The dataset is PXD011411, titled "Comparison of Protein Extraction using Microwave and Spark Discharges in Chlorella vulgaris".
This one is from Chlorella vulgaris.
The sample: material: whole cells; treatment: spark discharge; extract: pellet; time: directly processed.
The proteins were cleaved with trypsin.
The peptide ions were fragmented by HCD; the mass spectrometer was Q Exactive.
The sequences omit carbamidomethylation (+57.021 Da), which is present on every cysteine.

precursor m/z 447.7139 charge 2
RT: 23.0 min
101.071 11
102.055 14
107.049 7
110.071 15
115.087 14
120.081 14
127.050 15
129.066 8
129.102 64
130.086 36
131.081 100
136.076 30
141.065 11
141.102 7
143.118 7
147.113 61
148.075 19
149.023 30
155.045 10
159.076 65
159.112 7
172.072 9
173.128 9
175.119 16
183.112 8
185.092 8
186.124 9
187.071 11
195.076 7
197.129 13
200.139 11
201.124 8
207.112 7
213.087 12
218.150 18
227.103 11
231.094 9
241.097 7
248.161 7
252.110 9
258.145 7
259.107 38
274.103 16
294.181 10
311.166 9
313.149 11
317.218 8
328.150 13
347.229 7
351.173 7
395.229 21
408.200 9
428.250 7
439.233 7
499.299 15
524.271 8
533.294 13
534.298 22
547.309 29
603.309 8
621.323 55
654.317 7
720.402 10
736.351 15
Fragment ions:
* 147.11 = y1 +K
* 294.18 = y2 +F
* 395.23 = y3 +T
* 524.27 = y4 +E
* 621.32 = y5 +P
* 311.17 = y5++
* 736.35 = y6 +D
* 159.08 = b2 +SA
* 274.10 = b3 +D
* 129.10 = y1-H2O
* 130.09 = y1-NH3
* 603.31 = y5-H2O
* 141.07 = b2-H2O
* 131.08 = a2
* 328.15 = int(PET)
* 102.06 = imm E
* 120.08 = imm F
Proposed sequence: SADPETFK
Estimated confidence: high, 99%
Not ruled out: none found
Mods: none; Calculated mass: 893.4131 Da; Share of listed intensity explained: 48%; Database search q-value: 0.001; From protein: Chlorophyll a-b binding protein, chloroplastic (D9Q98_003898, A0A9D4YXW0); Residues: 75-82; Species: Chlorella vulgaris; Cleavage: one end was not made by the enzyme